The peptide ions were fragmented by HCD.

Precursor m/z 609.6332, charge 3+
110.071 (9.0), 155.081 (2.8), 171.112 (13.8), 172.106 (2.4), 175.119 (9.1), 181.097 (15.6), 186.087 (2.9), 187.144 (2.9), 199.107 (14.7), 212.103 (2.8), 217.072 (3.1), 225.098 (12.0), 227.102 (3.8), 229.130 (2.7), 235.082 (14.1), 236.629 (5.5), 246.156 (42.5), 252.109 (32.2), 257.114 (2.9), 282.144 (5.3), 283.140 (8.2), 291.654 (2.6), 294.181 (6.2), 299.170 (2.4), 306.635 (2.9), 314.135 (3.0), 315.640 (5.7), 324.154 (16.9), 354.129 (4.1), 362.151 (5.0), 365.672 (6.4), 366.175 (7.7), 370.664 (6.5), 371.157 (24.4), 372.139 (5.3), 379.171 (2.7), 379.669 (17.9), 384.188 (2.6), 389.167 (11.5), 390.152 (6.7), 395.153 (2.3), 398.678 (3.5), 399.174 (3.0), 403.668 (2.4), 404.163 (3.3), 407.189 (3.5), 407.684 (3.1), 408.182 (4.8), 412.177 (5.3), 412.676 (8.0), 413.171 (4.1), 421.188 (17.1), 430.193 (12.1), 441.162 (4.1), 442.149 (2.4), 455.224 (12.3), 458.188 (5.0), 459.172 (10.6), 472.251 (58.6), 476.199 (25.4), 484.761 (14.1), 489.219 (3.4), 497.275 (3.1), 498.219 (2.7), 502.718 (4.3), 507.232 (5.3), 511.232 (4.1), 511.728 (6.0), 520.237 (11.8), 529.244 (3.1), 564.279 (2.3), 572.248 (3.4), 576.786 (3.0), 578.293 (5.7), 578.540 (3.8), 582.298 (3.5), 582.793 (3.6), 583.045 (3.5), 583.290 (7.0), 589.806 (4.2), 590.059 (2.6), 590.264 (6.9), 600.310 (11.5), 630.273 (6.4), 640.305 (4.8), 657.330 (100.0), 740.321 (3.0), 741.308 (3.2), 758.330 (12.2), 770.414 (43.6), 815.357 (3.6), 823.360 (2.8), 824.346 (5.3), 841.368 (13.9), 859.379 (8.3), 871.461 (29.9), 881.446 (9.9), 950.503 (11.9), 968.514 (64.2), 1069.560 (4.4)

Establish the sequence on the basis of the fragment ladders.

Charge 3+ and m/z 609.6332 put the neutral mass of the precursor at 1825.878 Da.

y series (read from the C-terminus; start 19.018, water plus a proton):
y1 175.119: +156.101 = R
y2 246.156: +71.037 = A
y4 472.251: +226.095 = a gap (could be E + P, in either order)
y5 600.310: +128.059 = Q
y6 657.330: +57.020 = G
y7 770.414: +113.084 = L/I
y8 871.461: +101.047 = T
y9 968.514: +97.053 = P
y10 1069.560: +101.046 = T
Last y -> MH+ (whole peptide): 757.33 = an unresolved gap

b series | from N-terminus | start H+ (1.007):
b2 252.109: +251.102 = a gap (could be H + N, in either order)
b3 389.167: +137.058 = H
b4 476.199: +87.032 = S
b6 630.273: +154.074 = a gap (could be G + P, in either order)
b7 758.330: +128.057 = Q
b8 859.379: +101.049 = T

Partial sequence: <gap 251.102>HS<gap 154.074>QTPTLGQ<gap 226.095>AR. Each L may be isoleucine.

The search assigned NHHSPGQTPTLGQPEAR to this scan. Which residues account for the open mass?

- NH: calculated 251.102, observed 251.102
- PG: calculated 154.074, observed 154.074
- PE: calculated 226.095, observed 226.095
Calculated mass 1825.882 Da; observed 1825.878 Da.

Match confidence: high, 99%
Annotation: 175.12: y1 +R; 246.16: y2 +A; 472.25: y4 +PE; 236.63: y4++; 600.31: y5 +Q; 657.33: y6 +G; 770.41: y7 +L; 871.46: y8 +T; 968.51: y9 +P; 484.76: y9++; 1069.56: y10 +T; 252.11: b2 +NH; 389.17: b3 +H; 476.20: b4 +S; 630.27: b6 +PG; 315.64: b6++; 758.33: b7 +Q; 379.67: b7++; 859.38: b8 +T; 430.19: b8++; 529.24: b10++ +PT; 229.13: y2-NH3; 455.22: y4-NH3; 582.30: y5-H2O; 291.65: y5-H2O++; 640.31: y6-NH3; 950.50: y9-H2O; 235.08: b2-NH3; 371.16: b3-H2O; 372.14: b3-NH3; 458.19: b4-H2O; 459.17: b4-NH3; 306.64: b6-H2O++; 740.32: b7-H2O; 741.31: b7-NH3; 370.66: b7-H2O++; 841.37: b8-H2O; 421.19: b8-H2O++; 520.24: b10-H2O++; 155.08: PG internal; 171.11: LG internal; 181.10: TP-H2O internal; 186.09: GQ internal; 199.11: TP internal; 225.10: HS internal; 227.10: PE internal; 283.14: PGQ internal; 299.17: LGQ internal; 379.17: HSPG internal; 384.19: PGQT internal; 110.07: imm. H